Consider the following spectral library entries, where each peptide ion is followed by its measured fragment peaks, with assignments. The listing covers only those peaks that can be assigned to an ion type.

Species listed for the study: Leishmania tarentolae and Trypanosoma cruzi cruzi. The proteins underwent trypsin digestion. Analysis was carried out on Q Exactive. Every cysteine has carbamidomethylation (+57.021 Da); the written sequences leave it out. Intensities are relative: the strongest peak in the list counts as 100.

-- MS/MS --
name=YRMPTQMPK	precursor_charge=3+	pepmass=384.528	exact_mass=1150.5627
peak_mz	INTENSITY	annotation
84.045	14	immonium Q-NH3
84.081	29	immonium K-NH3
101.071	25	immonium Q
104.053	76	immonium M
129.102	28	y1-H2O
130.086	10	y1-NH3
136.076	46	immonium Y
147.112	27	y1
226.155	20	y2-H2O
244.165	100	y2
302.157	18	b2-H2O
303.143	66	b2-NH3
320.171	72	b2
375.205	28	y3
378.525	22	prec-H2O 3+
380.185	17	b6-H2O 2+
423.215	20	a3
451.212	54	b3
486.237	23	y4-NH3
604.311	14	y5
631.297	15	b5-H2O
Assignment confidence: 0.99

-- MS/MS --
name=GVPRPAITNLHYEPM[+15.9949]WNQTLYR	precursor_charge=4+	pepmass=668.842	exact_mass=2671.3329
peak_mz	INTENSITY	annotation
245.095	18	internal-PM[+15.9949]
301.131	9	internal-HY
321.155	11	y2-NH3
338.181	24	y2
451.266	41	y3
552.313	100	y4
578.339	9	b6
578.838	14	b11 2+
662.359	16	y5-H2O
663.349	22	y5-NH3
680.372	81	y5
691.425	11	b7
724.885	52	b13 2+
773.409	8	b14 2+
777.387	14	y6-NH3
794.417	45	y6
846.932	19	b15 2+
847.431	28	b15 2+ iso1
906.517	15	b9
963.469	17	y7-NH3
980.496	28	y7
1019.592	27	b10
1156.662	10	b11
1224.573	7	y9
1448.767	15	b13
Assignment confidence: 0.99

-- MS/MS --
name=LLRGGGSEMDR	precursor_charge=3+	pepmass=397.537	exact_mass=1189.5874
peak_mz	INTENSITY	annotation
84.045	26	immonium E-H2O
86.097	100	immonium L/I
102.055	41	immonium E
175.119	71	y1
273.119	30	y2-NH3
290.146	31	y2
421.189	59	y3
482.718	32	y9 2+
530.253	55	y10-H2O 2+
532.220	18	y4-H2O
539.262	71	y10 2+
550.229	33	y4
554.337	14	b6
Assignment confidence: 0.99